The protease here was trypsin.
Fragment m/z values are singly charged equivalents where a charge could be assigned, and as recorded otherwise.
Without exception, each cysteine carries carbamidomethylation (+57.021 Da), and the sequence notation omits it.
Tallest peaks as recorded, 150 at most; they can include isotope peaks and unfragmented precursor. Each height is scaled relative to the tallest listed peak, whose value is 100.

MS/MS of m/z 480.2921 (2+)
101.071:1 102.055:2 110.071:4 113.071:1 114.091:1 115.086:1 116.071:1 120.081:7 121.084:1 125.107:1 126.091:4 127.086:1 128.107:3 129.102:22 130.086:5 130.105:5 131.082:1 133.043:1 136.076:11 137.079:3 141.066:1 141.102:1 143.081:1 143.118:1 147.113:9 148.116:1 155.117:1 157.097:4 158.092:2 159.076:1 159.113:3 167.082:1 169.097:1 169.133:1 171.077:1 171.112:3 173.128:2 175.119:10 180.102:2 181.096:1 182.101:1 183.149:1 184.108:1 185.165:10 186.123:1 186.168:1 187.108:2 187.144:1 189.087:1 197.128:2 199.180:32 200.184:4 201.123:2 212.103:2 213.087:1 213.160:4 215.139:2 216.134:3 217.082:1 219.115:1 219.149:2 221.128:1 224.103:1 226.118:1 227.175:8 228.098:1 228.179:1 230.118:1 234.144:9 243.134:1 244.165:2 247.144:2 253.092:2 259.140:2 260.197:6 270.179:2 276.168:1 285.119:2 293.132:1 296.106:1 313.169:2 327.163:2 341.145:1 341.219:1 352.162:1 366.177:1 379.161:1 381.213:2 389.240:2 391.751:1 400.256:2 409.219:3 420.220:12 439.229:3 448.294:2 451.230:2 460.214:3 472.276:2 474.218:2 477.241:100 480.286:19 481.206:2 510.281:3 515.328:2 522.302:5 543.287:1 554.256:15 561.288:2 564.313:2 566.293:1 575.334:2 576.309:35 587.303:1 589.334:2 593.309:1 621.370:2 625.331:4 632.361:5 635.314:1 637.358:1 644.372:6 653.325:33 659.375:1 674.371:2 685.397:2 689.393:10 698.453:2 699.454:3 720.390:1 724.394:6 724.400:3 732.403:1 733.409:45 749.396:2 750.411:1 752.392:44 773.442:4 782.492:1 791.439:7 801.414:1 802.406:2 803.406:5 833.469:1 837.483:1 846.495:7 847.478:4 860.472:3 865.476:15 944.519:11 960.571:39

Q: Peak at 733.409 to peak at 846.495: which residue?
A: Spacing 113.086 -> leucine or isoleucine (L/I), residue mass 113.084.

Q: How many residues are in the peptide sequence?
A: Residues: 9.

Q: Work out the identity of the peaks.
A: imm E (102.06), y(1)-H2O (129.10), y(1)-NH3 (130.09), y(1)-H2O 13C (130.11), y(1) (147.11), y(1) 13C (148.12), a(2) (199.18), a(2) 13C (200.18), b(2) (227.18), b(2) 13C (228.18), y(2) (260.20), y(3) (389.24), b(5) (472.28), y(5) (575.33), y(6) (632.36), y(7) (733.41), y(8) (846.50)

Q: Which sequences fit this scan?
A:
- LITGSVELK (0.99)

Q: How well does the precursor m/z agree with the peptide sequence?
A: Theory gives m/z 480.2922; the error is then -0.3 ppm.

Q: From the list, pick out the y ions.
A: y1, y2, y3, y5, y6, y7 and y8.

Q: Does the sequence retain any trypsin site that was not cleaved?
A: Missed sites: 0.

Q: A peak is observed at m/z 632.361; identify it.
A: The peak at m/z 632.361 is y(6): the last 6 residues (GSVELK), charge 1+.